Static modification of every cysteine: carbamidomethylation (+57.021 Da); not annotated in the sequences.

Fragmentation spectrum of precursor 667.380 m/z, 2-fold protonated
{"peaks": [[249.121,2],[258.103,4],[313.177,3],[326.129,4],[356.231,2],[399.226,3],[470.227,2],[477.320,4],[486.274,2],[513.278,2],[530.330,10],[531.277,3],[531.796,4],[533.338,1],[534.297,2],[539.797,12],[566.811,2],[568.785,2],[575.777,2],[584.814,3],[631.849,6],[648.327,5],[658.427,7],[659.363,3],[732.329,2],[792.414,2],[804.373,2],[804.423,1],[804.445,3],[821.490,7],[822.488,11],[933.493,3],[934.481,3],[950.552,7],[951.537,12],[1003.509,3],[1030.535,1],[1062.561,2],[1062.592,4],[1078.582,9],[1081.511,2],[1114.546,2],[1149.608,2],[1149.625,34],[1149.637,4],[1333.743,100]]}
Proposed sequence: AIAQEYKELLR
P(correct): 99%
Matched intensity: 63% | Order not fixed by the main ion series: Q4-E5, E8-R11
Explained peaks: y4 530.330 | y8-NH3²⁺ 531.277 | y8²⁺ 539.797 | y9-NH3²⁺ 566.811 | y10²⁺ 631.849 | y5 658.427 | b7 804.423 | y6 821.490 | y7-NH3 933.493 | y8 1078.582 | y9 1149.625 | prec 1333.743

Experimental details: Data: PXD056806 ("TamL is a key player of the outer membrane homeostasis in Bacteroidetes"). Taxonomy: Flavobacterium johnsoniae. Sample conditions: medium: CYE medium. Proteolytic enzyme: trypsin. Note that the instrument was timsTOF Pro.